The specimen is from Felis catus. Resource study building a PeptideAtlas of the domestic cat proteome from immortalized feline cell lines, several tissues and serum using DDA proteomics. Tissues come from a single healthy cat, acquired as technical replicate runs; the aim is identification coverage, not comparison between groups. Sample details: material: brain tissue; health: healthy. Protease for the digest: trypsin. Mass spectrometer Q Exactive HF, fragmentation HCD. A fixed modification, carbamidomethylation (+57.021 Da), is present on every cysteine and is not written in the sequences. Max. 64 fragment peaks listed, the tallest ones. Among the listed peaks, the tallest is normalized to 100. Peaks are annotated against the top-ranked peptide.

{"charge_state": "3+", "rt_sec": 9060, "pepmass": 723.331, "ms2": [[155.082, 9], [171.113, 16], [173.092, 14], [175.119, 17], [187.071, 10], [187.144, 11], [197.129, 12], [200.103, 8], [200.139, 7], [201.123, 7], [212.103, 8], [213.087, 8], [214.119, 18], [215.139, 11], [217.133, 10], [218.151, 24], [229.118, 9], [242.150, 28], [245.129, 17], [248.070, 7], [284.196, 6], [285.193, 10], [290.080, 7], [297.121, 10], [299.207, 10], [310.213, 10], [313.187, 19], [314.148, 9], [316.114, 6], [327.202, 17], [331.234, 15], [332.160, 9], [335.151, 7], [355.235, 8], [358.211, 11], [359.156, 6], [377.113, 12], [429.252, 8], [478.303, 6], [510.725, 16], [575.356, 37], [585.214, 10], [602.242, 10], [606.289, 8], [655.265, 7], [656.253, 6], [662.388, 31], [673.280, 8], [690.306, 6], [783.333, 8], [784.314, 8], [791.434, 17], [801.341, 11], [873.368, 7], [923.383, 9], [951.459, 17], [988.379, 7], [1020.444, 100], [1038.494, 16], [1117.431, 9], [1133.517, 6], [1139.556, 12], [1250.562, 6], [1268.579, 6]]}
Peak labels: 218.151 [y2 +AK] | 331.234 [y3 +L] | 478.303 [y4 +F] | 575.356 [y5 +P] | 662.388 [y6 +S] | 791.434 [y7 +E] | 951.459 [y8 +C] | 1038.494 [y9 +S] | 1268.579 [y11 +ET] | 173.092 [b2 +AT] | 359.156 [b4 +GE] | 602.242 [b6 +EN] | 673.280 [b7 +A] | 801.341 [b8 +Q] | 200.139 [y2-H2O] | 201.123 [y2-NH3] | 155.082 [b2-H2O] | 212.103 [b3-H2O] | 585.214 [b6-NH3] | 655.265 [b7-H2O] | 656.253 [b7-NH3] | 783.333 [b8-H2O] | 784.314 [b8-NH3] | 314.148 [internal-NAQ] | 316.114 [internal-GEE] | 332.160 [internal-SPF] | 358.211 [internal-PFL] | 377.113 [internal-SCE] | 429.252 [internal-PFLA]
Best hit: ATGEENAQVETSCESPFLAK
Posterior probability: 0.99
Lower-ranked matches: none in contention
Theoretical neutral mass: 2166.9739 Da
Share of listed intensity explained: 42%
Bond coverage: 14 of 19
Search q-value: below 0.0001
From protein: Microtubule-associated protein (MAP2, A0ABI7YUH5)
Protein's organism: Felis catus